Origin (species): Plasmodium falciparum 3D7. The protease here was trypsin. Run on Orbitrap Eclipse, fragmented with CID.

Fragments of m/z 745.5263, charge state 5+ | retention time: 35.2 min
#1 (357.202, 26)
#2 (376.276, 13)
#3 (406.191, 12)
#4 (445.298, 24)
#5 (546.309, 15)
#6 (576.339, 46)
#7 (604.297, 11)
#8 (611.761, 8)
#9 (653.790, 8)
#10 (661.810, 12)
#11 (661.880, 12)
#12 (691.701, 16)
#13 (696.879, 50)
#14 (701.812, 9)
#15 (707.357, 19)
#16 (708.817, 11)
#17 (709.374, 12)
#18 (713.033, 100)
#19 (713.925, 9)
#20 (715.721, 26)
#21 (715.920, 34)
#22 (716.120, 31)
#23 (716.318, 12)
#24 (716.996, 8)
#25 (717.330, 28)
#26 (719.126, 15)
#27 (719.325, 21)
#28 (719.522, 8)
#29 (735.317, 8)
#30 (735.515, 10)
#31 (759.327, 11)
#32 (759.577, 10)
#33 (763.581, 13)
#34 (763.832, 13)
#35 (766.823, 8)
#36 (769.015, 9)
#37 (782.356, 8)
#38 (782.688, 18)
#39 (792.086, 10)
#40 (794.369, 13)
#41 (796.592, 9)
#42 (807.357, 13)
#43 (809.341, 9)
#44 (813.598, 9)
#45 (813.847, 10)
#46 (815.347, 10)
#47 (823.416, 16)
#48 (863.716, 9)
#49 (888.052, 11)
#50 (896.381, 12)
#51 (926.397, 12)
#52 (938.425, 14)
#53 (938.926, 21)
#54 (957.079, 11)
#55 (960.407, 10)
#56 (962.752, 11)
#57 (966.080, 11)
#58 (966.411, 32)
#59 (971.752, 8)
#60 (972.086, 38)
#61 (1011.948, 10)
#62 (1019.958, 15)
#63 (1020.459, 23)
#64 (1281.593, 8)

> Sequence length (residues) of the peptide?
Number of residues: 26.

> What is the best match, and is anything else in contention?
[+229.1629]-NTTYNTNNEHNTNQYHQDNENHHMS[+79.9663]K[+229.1629]
Probability: 0.99

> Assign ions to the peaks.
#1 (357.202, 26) y4-H3PO4++
#2 (376.276, 13) y1+
#3 (406.191, 12) y4++
#4 (445.298, 24) y2-H3PO4+
#5 (546.309, 15) b3+
#6 (576.339, 46) y3-H3PO4+
#7 (604.297, 11) y8-H3PO4++
#8 (611.761, 8) none
#9 (653.790, 8) none
#10 (661.810, 12) y9-H3PO4++
#11 (661.880, 12) none
#12 (691.701, 16) none
#13 (696.879, 50) none
#14 (701.812, 9) none
#15 (707.357, 19) none
#16 (708.817, 11) none
#17 (709.374, 12) b4+
#18 (713.033, 100) none
#19 (713.925, 9) none
#20 (715.721, 26) none
#21 (715.920, 34) none
#22 (716.120, 31) none
#23 (716.318, 12) none
#24 (716.996, 8) none
#25 (717.330, 28) none
#26 (719.126, 15) none
#27 (719.325, 21) none
#28 (719.522, 8) none
#29 (735.317, 8) none
#30 (735.515, 10) none
#31 (759.327, 11) none
#32 (759.577, 10) none
#33 (763.581, 13) none
#34 (763.832, 13) none
#35 (766.823, 8) none
#36 (769.015, 9) none
#37 (782.356, 8) none
#38 (782.688, 18) none
#39 (792.086, 10) none
#40 (794.369, 13) y11-H3PO4++
#41 (796.592, 9) none
#42 (807.357, 13) none
#43 (809.341, 9) none
#44 (813.598, 9) none
#45 (813.847, 10) none
#46 (815.347, 10) none
#47 (823.416, 16) b5+
#48 (863.716, 9) none
#49 (888.052, 11) b20+++
#50 (896.381, 12) none
#51 (926.397, 12) none
#52 (938.425, 14) b14++
#53 (938.926, 21) b14++ iso1
#54 (957.079, 11) none
#55 (960.407, 10) none
#56 (962.752, 11) none
#57 (966.080, 11) none
#58 (966.411, 32) none
#59 (971.752, 8) b22+++
#60 (972.086, 38) none
#61 (1011.948, 10) none
#62 (1019.958, 15) b15++
#63 (1020.459, 23) b15++ iso1
#64 (1281.593, 8) b9+